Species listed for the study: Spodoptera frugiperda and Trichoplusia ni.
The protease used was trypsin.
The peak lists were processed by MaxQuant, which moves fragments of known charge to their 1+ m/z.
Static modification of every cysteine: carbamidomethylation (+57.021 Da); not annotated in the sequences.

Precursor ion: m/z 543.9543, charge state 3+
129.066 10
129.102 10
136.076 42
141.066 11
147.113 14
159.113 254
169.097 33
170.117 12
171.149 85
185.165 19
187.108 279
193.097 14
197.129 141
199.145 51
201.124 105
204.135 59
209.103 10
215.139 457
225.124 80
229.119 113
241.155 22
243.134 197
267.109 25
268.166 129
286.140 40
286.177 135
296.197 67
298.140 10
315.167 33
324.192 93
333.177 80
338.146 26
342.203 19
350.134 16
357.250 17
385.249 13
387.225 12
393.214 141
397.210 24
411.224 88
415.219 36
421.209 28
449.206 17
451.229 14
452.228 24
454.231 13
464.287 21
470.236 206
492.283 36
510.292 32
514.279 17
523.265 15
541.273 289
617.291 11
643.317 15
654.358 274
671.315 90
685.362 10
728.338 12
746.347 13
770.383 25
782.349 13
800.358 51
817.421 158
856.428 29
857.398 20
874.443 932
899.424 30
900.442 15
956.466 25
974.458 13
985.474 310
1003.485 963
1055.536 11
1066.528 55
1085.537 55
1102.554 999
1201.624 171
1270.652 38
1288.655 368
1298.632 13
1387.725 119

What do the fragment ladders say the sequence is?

The neutral mass calculated from the precursor m/z 543.9543 and charge 3+ is 1628.841 Da.

y series | from C-terminus | start H2O + H+ (19.018):
y1 147.113: +128.095 = K
y2 204.135: +57.022 = G
y3 333.177: +129.042 = E
y4 470.236: +137.059 = H
y5 541.273: +71.037 = A
y6 654.358: +113.085 = L/I
y7 817.421: +163.063 = Y
y8 874.443: +57.022 = G
y9 1003.485: +129.042 = E
y10 1102.554: +99.069 = V
y11 1201.624: +99.070 = V
y12 1288.655: +87.031 = S
y13 1387.725: +99.070 = V
Last y ion to whole peptide (MH+): 242.12 = a mass that would fit E + L/I, or K + N

Take a proton (1.007) as the start and read the b series from the N-terminus:
b2 243.134: +242.127 = a mass that would fit E + L/I, or K + N
b3 342.203: +99.069 = V

Result: [gap 242.127]VSVVEGYLAHEGK, incomplete where a mass is shown. I and L are not distinguished.

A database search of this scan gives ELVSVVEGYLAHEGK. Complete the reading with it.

EL accounts for the 242.127 gap (calc. 242.127).
Whole peptide: calculated 1628.841 Da, measured 1628.841.

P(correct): 0.99
Marked peaks:
mz,ion
129.10,y1-H2O
136.08,imm(Y)
147.11,y1
171.15,int. VV-CO
187.11,y2-NH3
199.15,int. VV
201.12,int. VE-CO
204.14,y2
209.10,int. AH
215.14,a2
225.12,b2-H2O
229.12,int. VE
243.13,b2
267.11,int. HE
268.17,int. VSV-H2O
286.14,int. VEG
286.18,int. VSV
315.17,y3-H2O
324.19,b3-H2O
333.18,y3
338.15,int. AHE
342.20,b3
350.13,int. EGY
411.22,b4-H2O
415.22,int. SVVE
449.21,int. VEGY
451.23,int. LAHE
452.23,y4-H2O
470.24,y4
510.29,b5-H2O
523.27,y5-H2O
541.27,y5
654.36,y6
685.36,y13-H2O++
817.42,y7
856.43,y8-H2O
874.44,y8
985.47,y9-H2O
1003.49,y9
1085.54,y10-NH3
1102.55,y10
1201.62,y11
1270.65,y12-H2O
1288.66,y12
1387.73,y13